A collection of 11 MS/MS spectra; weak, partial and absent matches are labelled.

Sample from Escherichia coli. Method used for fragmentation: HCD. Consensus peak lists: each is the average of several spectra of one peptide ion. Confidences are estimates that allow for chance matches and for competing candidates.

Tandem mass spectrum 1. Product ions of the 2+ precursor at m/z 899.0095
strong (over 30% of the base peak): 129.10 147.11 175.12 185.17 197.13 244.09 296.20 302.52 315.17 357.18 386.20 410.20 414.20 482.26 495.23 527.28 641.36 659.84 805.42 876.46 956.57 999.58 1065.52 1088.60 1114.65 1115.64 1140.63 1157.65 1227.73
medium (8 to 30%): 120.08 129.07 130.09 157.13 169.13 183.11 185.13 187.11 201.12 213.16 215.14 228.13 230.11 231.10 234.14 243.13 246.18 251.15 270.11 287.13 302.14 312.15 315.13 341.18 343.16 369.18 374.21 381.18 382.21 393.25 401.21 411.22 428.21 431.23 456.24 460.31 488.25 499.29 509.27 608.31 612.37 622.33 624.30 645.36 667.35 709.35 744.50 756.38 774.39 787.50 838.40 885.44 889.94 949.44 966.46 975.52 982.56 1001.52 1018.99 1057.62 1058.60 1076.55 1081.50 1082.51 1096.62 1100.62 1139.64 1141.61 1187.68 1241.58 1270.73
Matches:
* GADVALIGT[Carbamyl]PDGVKTIVK (confident)
Molecular formula: C79H137N21O26
Species: Escherichia coli
Annotation:
y1 +K	147.11
y2 +V	246.18
y4 +TI	460.31
y7 +GVK	744.50
y9 +PD	956.57
y10 +T[Carbamyl]	1100.62
y11 +G	1157.65
y12 +I	1270.73
b2 +GA	129.07
b3 +D	244.09
b4 +V	343.16
b5 +A	414.20
b6 +L	527.28
y1-H2O	129.10
y1-NH3	130.09
y11-H2O	1139.64
y11-NH3	1140.63
b6-H2O	509.27
a4	315.17
a5	386.20
a6	499.29
internal PDG	270.11
internal ADVA	357.18
internal PDGV	369.18
y11-NH3 iso1	1141.61

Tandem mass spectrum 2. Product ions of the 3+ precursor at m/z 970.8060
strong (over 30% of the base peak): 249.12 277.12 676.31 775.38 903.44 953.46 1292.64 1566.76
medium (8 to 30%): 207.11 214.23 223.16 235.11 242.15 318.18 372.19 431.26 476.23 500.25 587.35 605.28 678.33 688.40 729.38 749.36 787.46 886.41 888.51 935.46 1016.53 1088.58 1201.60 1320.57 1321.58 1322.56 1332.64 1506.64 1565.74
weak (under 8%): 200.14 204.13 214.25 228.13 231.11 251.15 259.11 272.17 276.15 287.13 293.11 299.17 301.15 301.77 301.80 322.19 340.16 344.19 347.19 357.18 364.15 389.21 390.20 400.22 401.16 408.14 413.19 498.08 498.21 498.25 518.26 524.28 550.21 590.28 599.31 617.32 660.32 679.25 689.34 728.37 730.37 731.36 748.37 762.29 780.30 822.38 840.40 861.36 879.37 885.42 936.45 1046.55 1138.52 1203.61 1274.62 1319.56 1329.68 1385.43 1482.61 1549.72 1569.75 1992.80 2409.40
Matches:
* RHEAWITLEKAY[Phospho]EDAETVTGVINGK (likely)
* RHEAWIT[Phospho]LEKAYEDAETVTGVINGK (unlikely)
Too few site-determining ions to place the modification firmly.
Species: Escherichia coli
Annotation for the leading candidate:
y2 +GK	204.13
y3 +N	318.18
y4 +I	431.26
y6 +GV	587.35
y7 +T	688.40
y8 +V	787.46
y9 +T	888.51
y11 +AE	1088.58
y12 +D	1203.61
y13 +E	1332.64
y3-NH3	301.15
b2-H2O	276.15
b4-H2O	476.23
b6-H2O	775.38

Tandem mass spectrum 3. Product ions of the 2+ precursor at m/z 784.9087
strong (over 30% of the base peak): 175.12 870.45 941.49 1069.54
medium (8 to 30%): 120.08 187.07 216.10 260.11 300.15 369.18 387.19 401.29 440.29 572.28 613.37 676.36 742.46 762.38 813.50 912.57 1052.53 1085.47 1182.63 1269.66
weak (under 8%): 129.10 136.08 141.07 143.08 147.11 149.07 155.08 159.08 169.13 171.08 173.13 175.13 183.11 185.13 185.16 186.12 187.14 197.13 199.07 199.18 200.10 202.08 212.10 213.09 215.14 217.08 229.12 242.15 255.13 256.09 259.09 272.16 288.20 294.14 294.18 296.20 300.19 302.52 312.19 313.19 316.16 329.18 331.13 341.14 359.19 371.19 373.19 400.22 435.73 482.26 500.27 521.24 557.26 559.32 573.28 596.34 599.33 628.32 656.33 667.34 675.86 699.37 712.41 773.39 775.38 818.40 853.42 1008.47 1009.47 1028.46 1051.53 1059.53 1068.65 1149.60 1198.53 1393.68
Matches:
* N[Deamidated]ALSLQAPC[Carbamidomethyl]PDIIR (confident)
Molecular formula: C67H113N19O22S
Species: Escherichia coli
Annotation:
y1 +R	175.12
y2 +I	288.20
y3 +I	401.29
y5 +PD	613.37
y6 +C[Carbamidomethyl]	773.39
y7 +P	870.45
y7++	435.73
y8 +A	941.49
y9 +Q	1069.54
y10 +L	1182.63
y11 +S	1269.66
b2 +N[Deamidated]A	187.07
b3 +L	300.15
b4 +S	387.19
b5 +L	500.27
b6 +Q	628.32
b7 +A	699.37
y5-NH3	596.34
y7-NH3	853.42
y9-H2O	1051.53
y9-NH3	1052.53
b4-H2O	369.18
b5-H2O	482.26
a2	159.08
a3	272.16
a4	359.19
internal AL	185.13
internal QA	200.10
internal PD	213.09
internal DI	229.12
internal LQ	242.15
internal LQA	313.19
internal SLQ	329.18
internal SLQA	400.22

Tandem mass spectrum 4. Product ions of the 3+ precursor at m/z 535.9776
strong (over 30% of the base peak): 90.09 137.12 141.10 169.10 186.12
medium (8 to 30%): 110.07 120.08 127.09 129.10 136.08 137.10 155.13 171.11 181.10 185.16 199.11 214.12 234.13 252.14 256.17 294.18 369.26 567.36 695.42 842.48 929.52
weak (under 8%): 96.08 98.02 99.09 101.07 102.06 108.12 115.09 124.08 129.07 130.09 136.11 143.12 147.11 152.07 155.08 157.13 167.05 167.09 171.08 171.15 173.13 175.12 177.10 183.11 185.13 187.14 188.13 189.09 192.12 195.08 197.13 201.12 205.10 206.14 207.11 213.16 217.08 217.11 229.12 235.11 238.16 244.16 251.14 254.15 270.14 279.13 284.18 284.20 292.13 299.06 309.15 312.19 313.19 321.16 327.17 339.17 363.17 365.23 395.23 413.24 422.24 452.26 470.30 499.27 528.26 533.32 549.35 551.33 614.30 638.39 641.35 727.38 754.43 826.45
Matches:
* NVVLDK[Label:13C(6)15N(2)]SFGAPTITK[Label:13C(6)15N(2)] (confident)
Molecular formula: C60[13C]12H120N14[15N]4O22
Species: Escherichia coli
Annotation:
y1 +K[Label:13C(6)15N(2)]	155.13
y2 +T	256.17
y3 +I	369.26
y4 +T	470.30
y5 +P	567.36
y5++	284.18
y6 +A	638.39
y7 +G	695.42
y8 +F	842.48
y9 +S	929.52
y10++ +K[Label:13C(6)15N(2)]	533.32
b2 +NV	214.12
b3 +V	313.19
y1-H2O	137.12
y2-H2O	238.16
y5-H2O	549.35
a2	186.12
internal APT	270.14
internal SFG	292.13
internal PTI-H2O	294.18
internal PTI	312.19
internal DK[Label:13C(6)15N(2)]S-H2O	321.16
internal GAPT	327.17
internal DK[Label:13C(6)15N(2)]S	339.17
internal SFGA	363.17
internal LDK[Label:13C(6)15N(2)]	365.23
internal PTIT	413.24
internal LDK[Label:13C(6)15N(2)]S	452.26

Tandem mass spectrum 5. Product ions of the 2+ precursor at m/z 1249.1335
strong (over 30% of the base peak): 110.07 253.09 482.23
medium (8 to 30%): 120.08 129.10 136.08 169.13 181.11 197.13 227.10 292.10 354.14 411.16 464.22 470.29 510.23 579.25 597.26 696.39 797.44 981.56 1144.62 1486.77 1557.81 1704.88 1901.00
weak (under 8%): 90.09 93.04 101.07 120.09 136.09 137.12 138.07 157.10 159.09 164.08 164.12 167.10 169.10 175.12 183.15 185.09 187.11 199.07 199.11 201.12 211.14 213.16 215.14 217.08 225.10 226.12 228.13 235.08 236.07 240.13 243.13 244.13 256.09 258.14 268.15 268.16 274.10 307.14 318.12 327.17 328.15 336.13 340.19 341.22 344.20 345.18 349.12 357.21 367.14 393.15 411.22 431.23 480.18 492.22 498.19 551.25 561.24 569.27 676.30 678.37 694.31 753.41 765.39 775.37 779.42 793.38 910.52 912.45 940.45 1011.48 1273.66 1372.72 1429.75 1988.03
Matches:
* HDTGVSPVFAGGVEYAITPEIATR[Label:13C(6)15N(4)] (confident)
Molecular formula: C105[13C]6H171N25[15N]4O36
Species: Escherichia coli
Annotation:
y3 +ATR[Label:13C(6)15N(4)]	357.21
y4 +I	470.29
y6 +PE	696.39
y7 +T	797.44
y8 +I	910.52
y9 +A	981.56
y10 +Y	1144.62
y11 +E	1273.66
y12 +V	1372.72
y13 +G	1429.75
y14 +G	1486.77
y15 +A	1557.81
y15++	779.42
y16 +F	1704.88
y18 +PV	1901.00
y19 +S	1988.03
b2 +HD	253.09
b3 +T	354.14
b4 +G	411.16
b5 +V	510.23
b6 +S	597.26
b7 +P	694.31
b8 +V	793.38
b9 +F	940.45
b10 +A	1011.48
y2-H2O	268.16
y3-NH3	340.19
b2-H2O	235.08
b3-H2O	336.13
b4-H2O	393.15
b5-H2O	492.22
b6-H2O	579.25
b7-H2O	676.30
b8-H2O	775.37
a2	225.10
a5	482.23
a6	569.27
a8	765.39
a9	912.45
internal GV-CO	129.10
internal GV	157.10
internal VS-H2O	169.10
internal PV-CO	169.13
internal SP	185.09
internal VS	187.11
internal PV	197.13
internal DT-H2O	199.07
internal TP	199.11
internal IT	215.14
internal DT	217.08
internal GVS-H2O	226.12
internal PE	227.10
internal TGV-H2O	240.13
internal EI	243.13
internal GVS	244.13
internal DTG-H2O	256.09
internal TGV	258.14
internal DTG	274.10
internal TPE	328.15
internal PVF	344.20
internal TGVS	345.18
internal PEIA	411.22
internal SPVF	431.23
imm. H	110.07
imm. F	120.08
imm. Y	136.08

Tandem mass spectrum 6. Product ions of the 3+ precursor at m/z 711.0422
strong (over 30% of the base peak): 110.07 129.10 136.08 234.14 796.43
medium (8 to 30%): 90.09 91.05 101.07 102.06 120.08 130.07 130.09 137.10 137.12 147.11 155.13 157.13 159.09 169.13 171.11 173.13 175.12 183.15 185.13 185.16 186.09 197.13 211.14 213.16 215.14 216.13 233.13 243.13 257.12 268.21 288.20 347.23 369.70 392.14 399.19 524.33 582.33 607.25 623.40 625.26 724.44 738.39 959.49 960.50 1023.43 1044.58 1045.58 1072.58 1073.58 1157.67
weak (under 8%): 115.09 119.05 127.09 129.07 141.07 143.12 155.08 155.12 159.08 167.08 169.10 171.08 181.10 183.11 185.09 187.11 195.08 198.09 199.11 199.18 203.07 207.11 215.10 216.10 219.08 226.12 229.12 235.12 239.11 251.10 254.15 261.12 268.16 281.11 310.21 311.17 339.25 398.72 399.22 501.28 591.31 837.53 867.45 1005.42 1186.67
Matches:
* EEQHTPVSDISALTVGQALK[Label:13C(6)15N(2)] (probable)
Molecular formula: C85[13C]6H151N23[15N]2O33
Species: Escherichia coli
Annotation:
y1 +K[Label:13C(6)15N(2)]	155.13
y2 +L	268.21
y3 +A	339.25
y5 +GQ	524.33
y6 +V	623.40
y7 +T	724.44
y8 +L	837.53
y17+++	582.33
b5	625.26
b9	1023.43
y1-H2O	137.12
b5-H2O	607.25
b9-H2O	1005.42
a1	102.06
imm. Q	101.07
imm. H	110.07

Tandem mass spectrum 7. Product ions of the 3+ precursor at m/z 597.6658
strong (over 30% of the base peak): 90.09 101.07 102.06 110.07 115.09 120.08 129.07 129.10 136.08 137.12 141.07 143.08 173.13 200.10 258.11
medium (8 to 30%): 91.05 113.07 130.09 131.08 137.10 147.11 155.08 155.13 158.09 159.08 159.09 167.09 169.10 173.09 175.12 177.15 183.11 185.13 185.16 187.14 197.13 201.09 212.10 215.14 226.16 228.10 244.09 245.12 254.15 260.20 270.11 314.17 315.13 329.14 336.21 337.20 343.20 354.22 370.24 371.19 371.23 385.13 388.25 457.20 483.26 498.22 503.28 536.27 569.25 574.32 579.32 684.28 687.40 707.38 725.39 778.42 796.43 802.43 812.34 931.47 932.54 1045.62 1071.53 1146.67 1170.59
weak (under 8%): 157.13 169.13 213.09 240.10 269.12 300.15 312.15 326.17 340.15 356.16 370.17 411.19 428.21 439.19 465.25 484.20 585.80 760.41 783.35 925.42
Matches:
* ASLSGTQTIK[Label:13C(6)15N(2)]AELEQAK[Label:13C(6)15N(2)] (confident)
Molecular formula: C63[13C]12H131N17[15N]4O28
Species: Escherichia coli
Annotation:
y1 +K[Label:13C(6)15N(2)]	155.13
y2 +A	226.16
y3 +Q	354.22
y4 +E	483.26
y6 +EL	725.39
y7 +A	796.43
y8 +K[Label:13C(6)15N(2)]	932.54
y9 +I	1045.62
y10 +T	1146.67
y14++	760.41
b2 +AS	159.08
y1-H2O	137.12
y3-H2O	336.21
y3-NH3	337.20
y4-H2O	465.25
y5-NH3	579.32
y6-H2O	707.38
y7-H2O	778.42
b2-H2O	141.07
b3-H2O	254.15
a2	131.08
imm. Q	101.07
imm. E	102.06

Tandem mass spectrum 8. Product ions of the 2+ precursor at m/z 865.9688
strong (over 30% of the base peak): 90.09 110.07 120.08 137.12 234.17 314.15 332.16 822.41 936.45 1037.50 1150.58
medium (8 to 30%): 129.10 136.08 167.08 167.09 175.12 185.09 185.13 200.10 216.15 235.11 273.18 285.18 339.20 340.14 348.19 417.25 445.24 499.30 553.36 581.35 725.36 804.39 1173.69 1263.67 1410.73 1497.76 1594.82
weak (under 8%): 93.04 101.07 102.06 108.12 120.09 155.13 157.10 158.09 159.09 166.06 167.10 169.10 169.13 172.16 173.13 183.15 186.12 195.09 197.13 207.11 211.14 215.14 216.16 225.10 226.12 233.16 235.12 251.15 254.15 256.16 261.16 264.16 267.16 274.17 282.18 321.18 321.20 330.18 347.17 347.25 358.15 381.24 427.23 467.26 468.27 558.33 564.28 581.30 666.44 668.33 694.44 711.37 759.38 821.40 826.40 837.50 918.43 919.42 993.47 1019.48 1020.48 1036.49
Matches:
* K[Label:13C(6)15N(2)]PSFLITNPGSNQGPR[Label:13C(6)15N(4)] (confident)
Molecular formula: C63[13C]12H121N17[15N]6O23
Species: Escherichia coli
Annotation:
y1 +R[Label:13C(6)15N(4)]	185.13
y2 +P	282.18
y3 +G	339.20
y4 +Q	467.26
y5 +N	581.30
y6 +S	668.33
y7 +G	725.36
y8 +P	822.41
y9 +N	936.45
y10 +T	1037.50
y11 +I	1150.58
y12 +L	1263.67
y13 +F	1410.73
y14 +S	1497.76
y15 +P	1594.82
b2 +K[Label:13C(6)15N(2)]P	234.17
b3 +S	321.20
b4 +F	468.27
b5 +L	581.35
b6 +I	694.44
y5-NH3	564.28
y9-NH3	919.42
y10-H2O	1019.48
y10-NH3	1020.48
b2-H2O	216.16
a5	553.36
a6	666.44
internal PSF-H2O	314.15
internal SFL-H2O	330.18
internal PSF	332.16
internal SFL	348.19
internal PSFL	445.24
internal PSFLI	558.33
imm. Q	101.07
imm. F	120.08

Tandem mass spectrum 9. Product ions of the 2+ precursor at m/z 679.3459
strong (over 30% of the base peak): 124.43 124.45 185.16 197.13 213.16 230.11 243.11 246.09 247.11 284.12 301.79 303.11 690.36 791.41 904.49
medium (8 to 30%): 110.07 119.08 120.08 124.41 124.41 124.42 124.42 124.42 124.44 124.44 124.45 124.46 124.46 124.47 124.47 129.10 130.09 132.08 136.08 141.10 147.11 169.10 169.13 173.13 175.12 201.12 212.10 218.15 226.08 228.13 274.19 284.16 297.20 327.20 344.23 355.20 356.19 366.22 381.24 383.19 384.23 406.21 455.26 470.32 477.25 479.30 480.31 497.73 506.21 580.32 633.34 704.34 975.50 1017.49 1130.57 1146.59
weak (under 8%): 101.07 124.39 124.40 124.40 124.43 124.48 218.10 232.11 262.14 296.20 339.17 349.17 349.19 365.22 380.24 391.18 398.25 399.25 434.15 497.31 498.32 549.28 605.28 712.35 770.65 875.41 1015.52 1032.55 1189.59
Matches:
* PADVASIVVDEDK (probable)
Molecular formula: C58H96N14O23
Species: Escherichia coli
Annotation:
y1 +K	147.11
y2 +D	262.14
y3 +E	391.18
y4 +D	506.21
y5 +V	605.28
y6 +V	704.34
y9 +ASI	975.50
y11 +DV	1189.59
b2 +PA	169.10
b3 +D	284.12
b4 +V	383.19
y1-H2O	129.10
y1-NH3	130.09
a2	141.10
a4	355.20

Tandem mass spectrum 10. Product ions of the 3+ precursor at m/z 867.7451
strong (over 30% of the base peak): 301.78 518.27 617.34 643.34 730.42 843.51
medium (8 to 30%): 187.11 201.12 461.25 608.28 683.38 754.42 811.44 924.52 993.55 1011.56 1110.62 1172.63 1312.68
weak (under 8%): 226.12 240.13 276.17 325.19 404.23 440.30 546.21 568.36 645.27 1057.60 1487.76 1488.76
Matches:
* VALQDAGLS[Phospho]VS[Phospho]DIDDVILVGGQTR (probable)
Molecular formula: C104H179N29O44P2
Species: Escherichia coli
Annotation:
y2 +TR	276.17
y3 +Q	404.23
y4 +G	461.25
y5 +G	518.27
y6 +V	617.34
y7 +L	730.42
y8 +I	843.51
y10 +DV	1057.60
y11 +D	1172.63

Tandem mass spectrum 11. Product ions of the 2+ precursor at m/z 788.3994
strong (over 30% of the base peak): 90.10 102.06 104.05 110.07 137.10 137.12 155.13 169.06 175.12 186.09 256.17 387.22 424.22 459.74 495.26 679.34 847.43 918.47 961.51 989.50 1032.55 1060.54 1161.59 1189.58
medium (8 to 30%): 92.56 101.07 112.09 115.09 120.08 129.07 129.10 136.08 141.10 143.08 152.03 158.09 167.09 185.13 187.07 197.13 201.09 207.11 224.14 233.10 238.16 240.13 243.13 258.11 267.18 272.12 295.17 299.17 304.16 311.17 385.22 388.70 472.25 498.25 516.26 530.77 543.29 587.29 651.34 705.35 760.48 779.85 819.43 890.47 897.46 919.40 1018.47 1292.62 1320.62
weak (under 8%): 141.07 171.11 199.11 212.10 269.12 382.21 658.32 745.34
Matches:
* GR[Label:13C(6)15N(4)]APTGEPAAAAEMTK[Label:13C(6)15N(2)] (confident)
Molecular formula: C52[13C]12H108N14[15N]6O23S
Species: Escherichia coli
Annotation:
y1 +K[Label:13C(6)15N(2)]	155.13
y2 +T	256.17
y3 +M	387.22
y4 +E	516.26
y5 +A	587.29
y9	897.46
b2 +GR[Label:13C(6)15N(4)]	224.14
b3 +A	295.17
b7	679.34
b8++ +P	388.70
b9 +A	847.43
b9++	424.22
b10 +A	918.47
b10++	459.74
b11 +A	989.50
b11++	495.26
b12 +A	1060.54
b12++	530.77
b13 +E	1189.58
b14 +M	1320.62
y1-H2O	137.12
y2-H2O	238.16
y4-H2O	498.25
b2-NH3	207.11
a3	267.18
a7	651.34
a9	819.43
a10	890.47
a11	961.51
a12	1032.55
a13	1161.59
a14	1292.62
internal AA-CO	115.09
internal AA	143.08
internal GE-H2O	169.06
internal PT-CO	171.11
internal GE	187.07
internal PT	199.11
internal AE	201.09
internal MT	233.10
internal PAA	240.13
internal AAE	272.12
internal PAAA	311.17
internal PAAAA	382.21
imm. E	102.06
imm. M	104.05